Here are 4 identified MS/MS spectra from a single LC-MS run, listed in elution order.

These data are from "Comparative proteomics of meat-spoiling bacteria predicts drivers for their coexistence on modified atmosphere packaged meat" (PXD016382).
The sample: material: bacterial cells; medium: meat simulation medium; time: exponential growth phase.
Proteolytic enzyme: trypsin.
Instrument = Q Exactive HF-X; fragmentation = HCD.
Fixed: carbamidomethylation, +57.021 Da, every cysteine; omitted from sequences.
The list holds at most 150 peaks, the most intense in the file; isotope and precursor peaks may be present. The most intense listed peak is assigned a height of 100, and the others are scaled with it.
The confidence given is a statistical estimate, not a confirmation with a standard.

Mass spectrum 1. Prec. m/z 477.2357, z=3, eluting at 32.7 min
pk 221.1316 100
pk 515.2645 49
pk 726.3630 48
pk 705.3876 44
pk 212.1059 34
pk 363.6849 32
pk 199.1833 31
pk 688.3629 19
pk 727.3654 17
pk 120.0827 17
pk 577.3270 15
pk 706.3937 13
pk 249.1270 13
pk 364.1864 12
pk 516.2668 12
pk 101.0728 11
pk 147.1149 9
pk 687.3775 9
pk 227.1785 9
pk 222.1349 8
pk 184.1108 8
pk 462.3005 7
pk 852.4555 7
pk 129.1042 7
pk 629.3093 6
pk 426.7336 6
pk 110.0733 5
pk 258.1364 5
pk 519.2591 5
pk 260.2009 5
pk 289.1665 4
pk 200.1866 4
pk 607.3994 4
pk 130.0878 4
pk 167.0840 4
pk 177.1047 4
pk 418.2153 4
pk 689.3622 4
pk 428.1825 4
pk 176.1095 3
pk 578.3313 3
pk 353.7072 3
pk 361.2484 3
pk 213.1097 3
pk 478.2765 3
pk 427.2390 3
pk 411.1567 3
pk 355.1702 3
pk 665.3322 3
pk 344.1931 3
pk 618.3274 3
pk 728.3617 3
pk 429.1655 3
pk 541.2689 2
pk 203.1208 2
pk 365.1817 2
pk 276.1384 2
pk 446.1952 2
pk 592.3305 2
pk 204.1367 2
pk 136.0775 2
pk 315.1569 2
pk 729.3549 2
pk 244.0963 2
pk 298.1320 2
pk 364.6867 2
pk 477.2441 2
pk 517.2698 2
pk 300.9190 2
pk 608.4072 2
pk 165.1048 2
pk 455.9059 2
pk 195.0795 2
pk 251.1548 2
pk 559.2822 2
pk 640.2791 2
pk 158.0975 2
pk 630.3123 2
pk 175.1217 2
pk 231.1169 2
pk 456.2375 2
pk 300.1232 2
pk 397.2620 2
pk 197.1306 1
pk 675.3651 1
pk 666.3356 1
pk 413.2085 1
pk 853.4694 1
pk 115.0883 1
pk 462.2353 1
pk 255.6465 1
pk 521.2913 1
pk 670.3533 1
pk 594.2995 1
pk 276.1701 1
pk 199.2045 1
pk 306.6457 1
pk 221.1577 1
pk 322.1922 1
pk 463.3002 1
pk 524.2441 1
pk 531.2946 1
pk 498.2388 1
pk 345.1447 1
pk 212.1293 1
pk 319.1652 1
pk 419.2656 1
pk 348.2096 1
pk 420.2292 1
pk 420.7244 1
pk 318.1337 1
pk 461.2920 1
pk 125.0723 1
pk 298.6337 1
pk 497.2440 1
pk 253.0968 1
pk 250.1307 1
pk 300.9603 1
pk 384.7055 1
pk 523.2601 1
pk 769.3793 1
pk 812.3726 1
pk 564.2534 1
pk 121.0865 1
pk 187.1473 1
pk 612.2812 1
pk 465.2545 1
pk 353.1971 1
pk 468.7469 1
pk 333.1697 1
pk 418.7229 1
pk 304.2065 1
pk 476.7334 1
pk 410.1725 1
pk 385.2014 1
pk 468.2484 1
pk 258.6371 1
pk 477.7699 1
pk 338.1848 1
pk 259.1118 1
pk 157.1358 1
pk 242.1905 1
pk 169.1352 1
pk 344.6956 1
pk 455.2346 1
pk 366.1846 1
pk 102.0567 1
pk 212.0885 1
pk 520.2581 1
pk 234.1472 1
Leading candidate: HDIVEAM[+15.9949]VGGETR
Confidence in the match: fairly high, 90%
Ions assigned: 110.07 = Imm-H; 519.26 = y5; 665.33 = b6; 618.33 = y6; 455.91 = prec-CH4SO+++; 158.10 = y1-NH3; 175.12 = y1; 456.24 = prec-CH4SO+++ 13C; 666.34 = b6 13C; 462.24 = y4; 594.30 = b5; 276.17 = y2; 524.24 = y10-NH3++; 253.10 = b2; 812.37 = b7; 465.25 = b4; 333.17 = b6++; 338.18 = a3; 102.06 = Imm-E; 520.26 = y5 13C
Probably mixed in: TFQDTTIK [z=2] - 147.11 = y1; 249.13 = b2; 260.20 = y2; 361.25 = y3; 462.30 = y4; 577.33 = y5; 705.39 = y6; 852.46 = y7

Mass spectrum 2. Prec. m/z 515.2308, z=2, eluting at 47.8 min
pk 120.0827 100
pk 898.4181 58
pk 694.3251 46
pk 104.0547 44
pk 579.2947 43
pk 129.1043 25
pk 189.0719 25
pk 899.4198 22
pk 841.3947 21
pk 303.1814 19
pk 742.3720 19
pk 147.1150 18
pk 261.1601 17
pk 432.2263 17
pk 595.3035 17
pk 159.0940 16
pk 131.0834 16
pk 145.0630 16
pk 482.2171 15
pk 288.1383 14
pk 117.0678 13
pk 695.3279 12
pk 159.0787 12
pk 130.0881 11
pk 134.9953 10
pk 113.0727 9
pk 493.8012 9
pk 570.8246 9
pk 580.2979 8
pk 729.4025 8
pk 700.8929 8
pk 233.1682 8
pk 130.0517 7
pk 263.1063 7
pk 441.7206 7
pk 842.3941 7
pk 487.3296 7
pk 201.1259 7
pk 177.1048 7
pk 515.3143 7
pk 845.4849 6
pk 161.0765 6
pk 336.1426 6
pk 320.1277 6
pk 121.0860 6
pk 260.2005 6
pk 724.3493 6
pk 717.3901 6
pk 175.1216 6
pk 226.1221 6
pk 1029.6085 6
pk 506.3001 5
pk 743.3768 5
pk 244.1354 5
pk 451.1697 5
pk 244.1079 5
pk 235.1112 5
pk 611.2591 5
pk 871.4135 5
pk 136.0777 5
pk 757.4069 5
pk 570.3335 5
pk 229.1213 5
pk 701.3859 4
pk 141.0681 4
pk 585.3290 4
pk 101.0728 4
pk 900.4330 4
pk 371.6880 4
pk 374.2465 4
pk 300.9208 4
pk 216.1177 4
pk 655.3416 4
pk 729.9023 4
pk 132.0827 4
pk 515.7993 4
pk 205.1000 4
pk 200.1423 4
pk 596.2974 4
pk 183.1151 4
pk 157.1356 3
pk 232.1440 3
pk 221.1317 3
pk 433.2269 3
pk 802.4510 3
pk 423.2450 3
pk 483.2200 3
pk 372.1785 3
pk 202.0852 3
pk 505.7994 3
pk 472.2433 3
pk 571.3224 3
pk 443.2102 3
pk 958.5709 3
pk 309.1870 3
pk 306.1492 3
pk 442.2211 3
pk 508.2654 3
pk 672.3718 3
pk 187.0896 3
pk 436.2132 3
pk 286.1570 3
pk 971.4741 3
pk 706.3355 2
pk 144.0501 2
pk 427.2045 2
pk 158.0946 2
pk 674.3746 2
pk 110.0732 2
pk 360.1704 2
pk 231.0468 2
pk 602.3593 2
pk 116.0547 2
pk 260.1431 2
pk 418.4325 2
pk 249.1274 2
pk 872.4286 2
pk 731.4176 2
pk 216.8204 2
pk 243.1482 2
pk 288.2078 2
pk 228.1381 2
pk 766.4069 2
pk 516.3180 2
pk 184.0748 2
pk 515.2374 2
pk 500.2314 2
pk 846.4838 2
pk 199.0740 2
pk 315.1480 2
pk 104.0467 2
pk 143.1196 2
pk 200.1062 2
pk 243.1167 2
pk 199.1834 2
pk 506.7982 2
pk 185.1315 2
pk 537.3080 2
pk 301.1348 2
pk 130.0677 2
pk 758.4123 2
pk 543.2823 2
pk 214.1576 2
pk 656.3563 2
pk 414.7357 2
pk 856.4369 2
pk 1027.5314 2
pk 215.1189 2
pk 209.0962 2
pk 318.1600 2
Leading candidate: MGFDFEAGR
Confidence in the match: fairly high, 90%
Ions assigned: 120.08 = Imm-F; 898.42 = y8; 694.33 = y6; 104.05 = Imm-M; 579.29 = y5; 189.07 = b2; 899.42 = y8 13C; 841.39 = y7; 303.18 = y3; 432.23 = y4; 695.33 = y6 13C; 580.30 = y5 13C; 263.11 = int FD; 842.39 = y7 13C; 177.10 = int GF-CO; 161.08 = a2; 336.14 = b3; 320.13 = int GFD; 121.09 = Imm-F 13C; 175.12 = y1; 451.17 = b4; 235.11 = int FD-CO; 205.10 = int GF; 232.14 = y2; 433.23 = y4 13C; 286.16 = y3-NH3; 158.09 = y1-NH3; 515.24 = prec++; 215.12 = y2-NH3

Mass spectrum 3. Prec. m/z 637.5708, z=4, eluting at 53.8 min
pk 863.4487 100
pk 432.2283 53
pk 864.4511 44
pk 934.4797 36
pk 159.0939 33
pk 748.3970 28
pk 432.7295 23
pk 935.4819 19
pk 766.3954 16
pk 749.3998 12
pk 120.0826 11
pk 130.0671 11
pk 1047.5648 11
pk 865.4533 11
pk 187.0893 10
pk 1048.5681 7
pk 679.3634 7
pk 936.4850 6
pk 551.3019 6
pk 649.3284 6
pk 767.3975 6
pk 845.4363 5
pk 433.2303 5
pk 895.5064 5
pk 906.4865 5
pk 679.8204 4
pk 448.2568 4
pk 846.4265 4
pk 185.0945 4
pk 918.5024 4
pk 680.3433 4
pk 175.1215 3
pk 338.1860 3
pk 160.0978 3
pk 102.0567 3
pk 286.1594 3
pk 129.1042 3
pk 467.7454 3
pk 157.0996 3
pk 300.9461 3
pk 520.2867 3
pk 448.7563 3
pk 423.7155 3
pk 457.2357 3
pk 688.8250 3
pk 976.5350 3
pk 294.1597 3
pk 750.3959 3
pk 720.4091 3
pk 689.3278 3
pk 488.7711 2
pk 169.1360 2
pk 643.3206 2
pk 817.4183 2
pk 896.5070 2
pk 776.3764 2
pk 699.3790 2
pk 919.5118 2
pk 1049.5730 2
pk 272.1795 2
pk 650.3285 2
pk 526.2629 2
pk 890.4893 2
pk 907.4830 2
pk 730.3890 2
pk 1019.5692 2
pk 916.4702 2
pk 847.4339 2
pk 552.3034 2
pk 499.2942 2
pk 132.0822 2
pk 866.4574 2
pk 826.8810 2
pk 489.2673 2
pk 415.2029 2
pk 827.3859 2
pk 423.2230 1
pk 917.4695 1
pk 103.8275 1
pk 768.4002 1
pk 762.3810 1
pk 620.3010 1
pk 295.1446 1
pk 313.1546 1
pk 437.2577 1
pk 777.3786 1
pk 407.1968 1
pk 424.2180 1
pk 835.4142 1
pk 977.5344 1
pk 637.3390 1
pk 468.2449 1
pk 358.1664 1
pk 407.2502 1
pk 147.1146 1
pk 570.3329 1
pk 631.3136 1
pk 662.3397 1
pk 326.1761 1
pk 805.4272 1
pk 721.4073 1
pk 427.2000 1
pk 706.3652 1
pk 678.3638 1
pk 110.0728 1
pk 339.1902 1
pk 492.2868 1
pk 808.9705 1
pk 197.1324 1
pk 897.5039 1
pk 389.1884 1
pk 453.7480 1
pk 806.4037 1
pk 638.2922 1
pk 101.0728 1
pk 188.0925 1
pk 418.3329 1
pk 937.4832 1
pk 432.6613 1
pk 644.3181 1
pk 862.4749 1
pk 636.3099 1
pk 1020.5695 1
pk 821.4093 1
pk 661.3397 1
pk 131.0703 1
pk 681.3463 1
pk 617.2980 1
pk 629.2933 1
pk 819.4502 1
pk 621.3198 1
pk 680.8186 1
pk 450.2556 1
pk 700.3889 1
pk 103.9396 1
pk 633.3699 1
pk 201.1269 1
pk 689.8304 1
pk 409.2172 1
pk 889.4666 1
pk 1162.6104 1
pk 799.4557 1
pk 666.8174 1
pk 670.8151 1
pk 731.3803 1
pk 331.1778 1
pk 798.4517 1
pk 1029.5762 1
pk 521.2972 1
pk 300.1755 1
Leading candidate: VGHIGM[+15.9949]YRDETTFEPVEYFIK
Confidence in the match: fairly high, 90%
Ions assigned: 120.08 = Imm-F; 895.51 = y7; 679.82 = b12-H2O++; 448.26 = y7++; 102.06 = Imm-E; 129.10 = a2; 157.10 = b2; 448.76 = y7++ 13C; 688.83 = b12++; 294.16 = b3; 689.33 = b12++ 13C; 896.51 = y7 13C; 699.38 = y5; 826.88 = b14++; 827.39 = b14++ 13C; 147.11 = y1; 570.33 = y4; 110.07 = Imm-H; 897.50 = y7 13C2; 629.29 = b11-H2O++; 700.39 = y5 13C; 689.83 = b12++ 13C2; 799.46 = y6 13C; 798.45 = y6

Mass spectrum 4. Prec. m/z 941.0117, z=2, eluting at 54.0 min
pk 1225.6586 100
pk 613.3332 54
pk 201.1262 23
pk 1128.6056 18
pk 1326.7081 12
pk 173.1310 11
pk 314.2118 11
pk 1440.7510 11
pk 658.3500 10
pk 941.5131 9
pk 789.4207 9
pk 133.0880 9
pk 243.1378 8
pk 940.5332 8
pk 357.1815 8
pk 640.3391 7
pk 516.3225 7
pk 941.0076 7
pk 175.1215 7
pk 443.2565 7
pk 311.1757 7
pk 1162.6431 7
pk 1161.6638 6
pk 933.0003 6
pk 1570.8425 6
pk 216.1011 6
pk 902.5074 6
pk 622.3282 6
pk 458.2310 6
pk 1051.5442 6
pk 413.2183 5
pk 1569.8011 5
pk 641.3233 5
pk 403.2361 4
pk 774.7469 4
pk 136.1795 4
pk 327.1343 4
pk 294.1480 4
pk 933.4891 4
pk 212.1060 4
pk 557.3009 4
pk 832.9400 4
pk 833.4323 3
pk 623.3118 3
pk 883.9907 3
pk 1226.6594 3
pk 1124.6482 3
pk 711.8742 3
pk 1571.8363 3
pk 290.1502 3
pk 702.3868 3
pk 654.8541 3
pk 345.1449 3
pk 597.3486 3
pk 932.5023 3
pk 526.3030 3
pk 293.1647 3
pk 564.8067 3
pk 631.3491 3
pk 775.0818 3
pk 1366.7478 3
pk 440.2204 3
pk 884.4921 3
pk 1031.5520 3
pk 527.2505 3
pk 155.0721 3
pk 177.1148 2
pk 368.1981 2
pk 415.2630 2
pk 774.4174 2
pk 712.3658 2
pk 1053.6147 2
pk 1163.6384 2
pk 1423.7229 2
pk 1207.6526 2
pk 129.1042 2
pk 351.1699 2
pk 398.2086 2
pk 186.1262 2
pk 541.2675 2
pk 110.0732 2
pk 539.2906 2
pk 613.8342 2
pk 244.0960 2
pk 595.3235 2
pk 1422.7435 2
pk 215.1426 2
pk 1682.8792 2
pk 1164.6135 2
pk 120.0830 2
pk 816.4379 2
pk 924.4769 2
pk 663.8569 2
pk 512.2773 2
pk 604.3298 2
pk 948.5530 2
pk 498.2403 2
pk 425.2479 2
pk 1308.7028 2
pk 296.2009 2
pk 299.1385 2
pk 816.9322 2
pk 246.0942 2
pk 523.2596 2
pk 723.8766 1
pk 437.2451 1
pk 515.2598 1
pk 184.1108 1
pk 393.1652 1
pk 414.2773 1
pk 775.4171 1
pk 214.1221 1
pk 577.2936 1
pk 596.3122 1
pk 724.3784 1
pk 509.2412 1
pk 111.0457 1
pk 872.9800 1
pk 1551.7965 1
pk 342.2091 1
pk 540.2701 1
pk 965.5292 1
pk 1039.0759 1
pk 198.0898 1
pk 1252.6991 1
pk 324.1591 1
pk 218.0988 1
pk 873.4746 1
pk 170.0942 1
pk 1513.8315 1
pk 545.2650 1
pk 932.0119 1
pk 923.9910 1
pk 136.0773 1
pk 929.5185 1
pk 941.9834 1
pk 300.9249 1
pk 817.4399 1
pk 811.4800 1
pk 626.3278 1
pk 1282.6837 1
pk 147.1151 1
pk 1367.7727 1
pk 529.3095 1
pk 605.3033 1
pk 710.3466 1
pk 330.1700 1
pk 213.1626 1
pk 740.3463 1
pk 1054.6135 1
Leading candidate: NPVGFNQAIETIALHEK
Confidence in the match: fairly high, 90%
Ions assigned: 941.51 = prec++ 13C; 941.01 = prec++; 311.18 = b3; 933.00 = prec-NH3++ 13C; 1570.84 = y14; 413.22 = y3; 294.15 = b3-NH3; 212.11 = b2; 883.99 = y16++; 1124.65 = y10; 1571.84 = y14 13C; 597.35 = y5; 932.50 = prec-NH3++; 526.30 = y4; 293.16 = b3-H2O; 1366.75 = y12; 884.49 = y16++ 13C; 368.20 = b4; 1053.61 = y9; 129.10 = y1-H2O; 351.17 = b4-NH3; 110.07 = Imm-H; 120.08 = Imm-F; 924.48 = b9-NH3; 498.24 = b5-NH3; 515.26 = b5; 184.11 = a2; 1252.70 = y11; 1513.83 = y13; 932.01 = prec-H2O++; 811.48 = y7; 147.12 = y1; 740.35 = b7-NH3; 1054.61 = y9 13C
Probably mixed in: TVLENTPPELSADIIDR [z=2] - 175.12 = y1; 201.13 = b2; 290.15 = y2; 314.21 = b3; 403.24 = y3; 443.26 = b4; 516.32 = y4; 557.30 = b5; 631.35 = y5; 658.35 = b6; 702.39 = y6; 789.42 = y7; 902.51 = y8; 1031.55 = y9; 1128.61 = y10; 1225.66 = y11; 1326.71 = y12; 1440.75 = y13; 1569.80 = y14; 1682.88 = y15